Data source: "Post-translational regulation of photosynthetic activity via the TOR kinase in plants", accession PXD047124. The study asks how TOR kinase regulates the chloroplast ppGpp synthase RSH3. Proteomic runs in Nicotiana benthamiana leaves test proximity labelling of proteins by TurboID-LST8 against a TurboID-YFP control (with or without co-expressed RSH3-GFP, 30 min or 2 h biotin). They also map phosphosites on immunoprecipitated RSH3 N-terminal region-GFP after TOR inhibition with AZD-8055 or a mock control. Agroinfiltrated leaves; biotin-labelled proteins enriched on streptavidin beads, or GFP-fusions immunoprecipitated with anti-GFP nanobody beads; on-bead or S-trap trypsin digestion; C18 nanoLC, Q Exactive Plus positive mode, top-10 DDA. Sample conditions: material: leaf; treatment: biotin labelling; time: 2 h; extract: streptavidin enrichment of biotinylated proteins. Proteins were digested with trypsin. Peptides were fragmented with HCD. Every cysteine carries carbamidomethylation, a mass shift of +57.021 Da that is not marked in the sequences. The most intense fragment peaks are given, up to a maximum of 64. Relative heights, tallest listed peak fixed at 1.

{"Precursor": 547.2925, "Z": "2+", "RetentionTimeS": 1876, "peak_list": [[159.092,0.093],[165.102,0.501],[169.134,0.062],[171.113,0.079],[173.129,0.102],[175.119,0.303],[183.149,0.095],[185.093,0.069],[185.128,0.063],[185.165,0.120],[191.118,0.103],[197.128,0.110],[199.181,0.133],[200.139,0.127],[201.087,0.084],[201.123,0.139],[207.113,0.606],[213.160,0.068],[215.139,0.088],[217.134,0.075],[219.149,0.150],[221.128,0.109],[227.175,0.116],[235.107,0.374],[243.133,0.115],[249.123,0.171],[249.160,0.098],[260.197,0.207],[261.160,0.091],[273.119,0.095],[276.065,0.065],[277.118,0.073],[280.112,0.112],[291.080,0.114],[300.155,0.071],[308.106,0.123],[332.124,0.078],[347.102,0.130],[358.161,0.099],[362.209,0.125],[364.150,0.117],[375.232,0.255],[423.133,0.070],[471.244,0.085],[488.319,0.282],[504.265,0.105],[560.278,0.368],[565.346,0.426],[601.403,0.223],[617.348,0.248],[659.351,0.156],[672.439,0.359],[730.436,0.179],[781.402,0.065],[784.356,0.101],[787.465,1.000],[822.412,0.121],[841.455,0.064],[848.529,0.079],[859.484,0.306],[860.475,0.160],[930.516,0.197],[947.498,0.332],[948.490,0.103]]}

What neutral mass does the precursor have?
1092.570 Da. Working: subtract the proton mass 1.00728 from the m/z, then multiply by 2.

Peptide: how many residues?
The peptide has 9 residues.

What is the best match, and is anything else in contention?
YAEILEDLK (0.99)

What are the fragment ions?
207.113 a_2, 235.107 b_2, 260.197 y_2, 358.161 internal LED, 364.150 b_3, 471.244 internal ILED, 504.265 y_4, 617.348 y_5, 730.436 y_6, 841.455 y_7-H2O, 859.484 y_7, 930.516 y_8
Probable co-eluting peptide: FCDALISIR [z=2] - 175.119 y_1, 308.106 b_2, 375.232 y_3, 423.133 b_3, 488.319 y_4, 601.403 y_5, 672.439 y_6, 787.465 y_7, 947.498 y_8